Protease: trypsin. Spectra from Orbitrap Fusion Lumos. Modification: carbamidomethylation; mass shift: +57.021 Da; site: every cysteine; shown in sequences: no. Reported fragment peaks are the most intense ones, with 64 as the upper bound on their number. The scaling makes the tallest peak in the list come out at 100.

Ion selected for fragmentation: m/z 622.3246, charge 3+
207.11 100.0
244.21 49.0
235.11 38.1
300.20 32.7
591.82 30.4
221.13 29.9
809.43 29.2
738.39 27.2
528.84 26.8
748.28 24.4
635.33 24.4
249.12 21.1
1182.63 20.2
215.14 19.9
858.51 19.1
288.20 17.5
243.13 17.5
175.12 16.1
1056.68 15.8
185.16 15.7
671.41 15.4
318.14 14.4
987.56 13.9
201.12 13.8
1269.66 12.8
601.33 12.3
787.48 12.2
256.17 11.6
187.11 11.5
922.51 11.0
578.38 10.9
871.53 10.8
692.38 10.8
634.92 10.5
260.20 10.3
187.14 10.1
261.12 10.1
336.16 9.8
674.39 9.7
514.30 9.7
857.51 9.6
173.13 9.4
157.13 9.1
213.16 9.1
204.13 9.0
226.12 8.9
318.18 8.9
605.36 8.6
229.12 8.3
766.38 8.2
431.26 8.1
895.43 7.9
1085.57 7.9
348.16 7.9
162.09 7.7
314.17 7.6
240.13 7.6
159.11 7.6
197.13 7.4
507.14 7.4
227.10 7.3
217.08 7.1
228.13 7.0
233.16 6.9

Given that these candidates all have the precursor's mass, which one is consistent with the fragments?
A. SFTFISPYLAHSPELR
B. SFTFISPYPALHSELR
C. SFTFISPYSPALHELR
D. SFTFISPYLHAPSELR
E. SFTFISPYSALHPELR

Answer: A (SFTFISPYLAHSPELR). The counts of b and y ions that match are 14 for A, 10 for B, 10 for C, 12 for D and 11 for E.

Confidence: 0.99
Ions assigned: 175.12 is y1; 207.11 is a2; 235.11 is b2; 288.20 is y2; 318.14 is b3-H2O; 336.16 is b3; 348.16 is internal-SPY; 514.30 is y4; 591.82 is y10++; 601.33 is y5; 635.33 is y11++; 738.39 is y6; 809.43 is y7; 922.51 is y8; 1085.57 is y9; 1182.63 is y10; 1269.66 is y11